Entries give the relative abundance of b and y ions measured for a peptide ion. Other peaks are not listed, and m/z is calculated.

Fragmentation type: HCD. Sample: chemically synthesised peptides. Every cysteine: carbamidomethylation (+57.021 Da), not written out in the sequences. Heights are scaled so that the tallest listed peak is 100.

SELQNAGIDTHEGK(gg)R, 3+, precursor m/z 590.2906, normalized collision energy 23
217.0819;60 (b2)
330.1660;19 (b3)
421.2174;12 (y6++)
458.2245;8 (b4)
478.7309;12 (y7++)
535.2729;4 (y8++)
563.7836;49 (y9++)
572.2675;11 (b5)
599.3022;34 (y10++)
643.3046;5 (b6)
648.2968;5 (b12++)
656.3236;98 (y11++)
720.3529;69 (y12++)
740.3798;4 (y5)
776.8950;100 (y13++)
841.4275;5 (y6)

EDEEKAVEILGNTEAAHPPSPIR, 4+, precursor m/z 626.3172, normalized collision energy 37
175.1190;7 (y1)
245.0768;2 (b2)
333.7003;10 (y6++)
374.1194;2 (b3)
385.2558;4 (y3)
402.2298;5 (y7++)
472.2878;3 (y4)
473.2669;3 (y9++)
503.1620;2 (b4)
537.7881;3 (y10++)
569.3406;15 (y5)
588.3120;4 (y11++)
631.2570;1 (b5)
645.3335;2 (y12++)
666.3933;100 (y6)
673.8442;16 (y13++)
702.2941;5 (b6)
730.3862;5 (y14++)
801.3625;4 (b7)
803.4523;12 (y7)
874.4894;8 (y8)
930.4051;12 (b8)
945.5265;8 (y9)
1043.4891;3 (b9)
1074.5691;4 (y10)
1175.6167;1 (y11)

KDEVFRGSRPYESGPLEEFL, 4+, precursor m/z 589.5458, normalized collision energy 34
132.1019;49 (y1)
244.1292;2 (b2)
279.1703;49 (y2)
536.9304;58 (b14+++)
537.2555;44 (y4)
538.2858;3 (b9++)
569.2812;47 (b15+++)
606.9760;19 (b16+++)
649.9902;27 (b17+++)
668.3439;1 (b11++)
693.0043;9 (b18+++)
732.8651;5 (b12++)
775.4097;2 (b6)
776.3812;2 (b13++)
790.8832;7 (y14++)
804.8919;100 (b14++)
853.4183;8 (b15++)
909.9603;53 (b16++)
974.4816;50 (b17++)
1039.0029;22 (b18++)

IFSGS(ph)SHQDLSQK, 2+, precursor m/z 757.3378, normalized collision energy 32
147.1128;61 (y1)
261.1598;98 (b2)
275.1714;37 (y2)
348.1918;13 (b3)
362.2034;77 (y3)
428.2196;8 (y7++)
475.2875;70 (y4)
520.1977;8 (b9++)
583.7455;20 (y10++)
590.3144;40 (y5)
627.2615;100 (y11++)
700.7957;71 (y12++)
718.3730;37 (y6)
796.3026;9 (b7)
855.4319;39 (y7)
1039.3881;27 (b9)
1152.4722;15 (b10)
1166.4838;28 (y10)
1253.5157;54 (y11)

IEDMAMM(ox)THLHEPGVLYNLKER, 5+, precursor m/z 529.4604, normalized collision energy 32
175.1190;17 (y1)
243.1339;43 (b2)
273.1739;3 (y4++)
304.1616;11 (y2)
330.1954;4 (y5++)
358.1609;17 (b3)
396.8960;32 (y10+++)
411.7271;19 (y6++)
432.2565;27 (y3)
468.2691;28 (y7++)
485.5965;3 (y12+++)
517.8033;8 (y8++)
523.2912;4 (y13+++)
545.3406;19 (y4)
546.3140;20 (y9++)
568.9775;8 (y14+++)
594.8404;100 (y10++)
602.6601;11 (y15+++)
651.6719;20 (y16+++)
659.3835;48 (y5)
695.3521;36 (y17+++)
719.0311;32 (y18+++)
727.8912;11 (y12++)
762.7112;7 (y19+++)
784.4332;8 (y13++)
822.4468;57 (y6)
852.9626;4 (y14++)
903.4865;7 (y15++)
935.5309;43 (y7)
1034.5994;5 (y8)
1091.6207;7 (y9)
1188.6736;17 (y10)
1317.7162;4 (y11)

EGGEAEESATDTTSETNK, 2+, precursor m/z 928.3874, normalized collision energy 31
187.0713;67 (b2)
244.0928;36 (b3)
261.1557;21 (y2)
362.2034;39 (y3)
373.1354;21 (b4)
444.1725;17 (b5)
491.2460;15 (y4)
573.2151;18 (b6)
578.2780;46 (y5)
679.3257;39 (y6)
780.3734;41 (y7)
895.4003;39 (y8)
996.4480;58 (y9)
1067.4851;36 (y10)
1154.5172;100 (y11)
1283.5597;77 (y12)
1412.6023;50 (y13)
1483.6394;20 (y14)

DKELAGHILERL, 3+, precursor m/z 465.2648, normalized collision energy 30
244.1292;16 (b2)
288.2030;9 (y2)
373.1718;18 (b3)
376.1903;41 (b7++)
390.7400;23 (y6++)
417.2456;33 (y3)
419.2507;27 (y7++)
432.7323;5 (b8++)
454.7693;47 (y8++)
511.3113;54 (y9++)
530.3297;100 (y4)
575.8326;82 (y10++)
614.3144;11 (b6)
643.4138;80 (y5)
751.3734;16 (b7)
780.4727;7 (y6)
837.4941;11 (y7)
908.5312;18 (y8)

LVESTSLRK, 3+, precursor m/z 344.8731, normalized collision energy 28
147.1128;45 (y1)
213.1598;15 (b2)
252.1686;6 (y4++)
302.6925;11 (y5++)
303.2139;15 (y2)
346.2085;26 (y6++)
410.7298;32 (y7++)
416.2980;18 (y3)
460.2640;36 (y8++)
503.3300;48 (y4)
604.3777;38 (y5)
691.4097;100 (y6)
820.4523;38 (y7)

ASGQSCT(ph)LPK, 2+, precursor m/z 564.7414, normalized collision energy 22
147.1128;15 (y1)
159.0764;37 (b2)
244.1656;69 (y2)
344.1565;29 (b4)
357.2496;11 (y3)
431.1885;10 (b5)
457.1961;11 (y7++)
485.7068;90 (y8++)
529.2228;55 (y9++)
698.2943;26 (y5)
785.3263;100 (y6)
885.3172;14 (b8)
970.4064;48 (y8)

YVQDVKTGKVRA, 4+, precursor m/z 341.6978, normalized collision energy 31
237.1634;3 (y4++)
246.1561;14 (y2)
263.1390;9 (b2)
265.6741;7 (y5++)
286.8555;22 (y8+++)
316.1979;26 (y6++)
325.1978;5 (y9+++)
345.2245;51 (y3)
367.8840;3 (y10+++)
380.2454;82 (y7++)
391.1976;3 (b3)
400.9068;9 (y11+++)
429.7796;34 (y8++)
473.3195;11 (y4)
487.2931;42 (y9++)
530.3409;59 (y5)
551.3224;35 (y10++)
631.3886;100 (y6)
759.4835;22 (y7)
858.5519;4 (y8)

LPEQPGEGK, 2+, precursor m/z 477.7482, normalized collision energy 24
204.1343;7 (y2)
211.1441;5 (b2)
340.1867;2 (b3)
421.2061;100 (y8++)
468.2453;5 (b4)
487.2511;14 (y5)
615.3097;4 (y6)
744.3522;15 (y7)
751.3621;5 (b7)
841.4050;15 (y8)

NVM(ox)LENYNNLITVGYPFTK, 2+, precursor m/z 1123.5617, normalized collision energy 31
147.1128;3 (y1)
214.1186;14 (b2)
248.1605;15 (y2)
361.1540;49 (b3)
395.2289;5 (y3)
474.2381;9 (b4)
492.2816;100 (y4)
603.2807;12 (b5)
655.3450;10 (y5)
712.3665;62 (y6)
717.3236;4 (b6)
811.4349;17 (y7)
880.3869;8 (b7)
912.4825;44 (y8)
1025.5667;17 (y9)
1108.4728;2 (b9)
1138.6506;6 (y10)
1221.5569;4 (b10)
1252.6936;6 (y11)
1366.7366;9 (y12)
1529.7998;4 (y13)
1643.8428;4 (y14)
1772.8854;2 (y15)

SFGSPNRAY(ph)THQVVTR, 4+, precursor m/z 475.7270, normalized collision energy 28
175.1190;3 (y1)
235.1077;8 (b2)
276.1666;2 (y2)
292.1292;2 (b3)
370.2141;2 (y6++)
375.2350;5 (y3)
474.3035;14 (y4)
475.5647;2 (y11+++)
507.9156;22 (y12+++)
536.9263;9 (y13+++)
555.9334;100 (y14+++)
602.3621;13 (y5)
604.9562;11 (y15+++)
739.4210;2 (y6)
761.3698;8 (y12++)
833.3965;1 (y14++)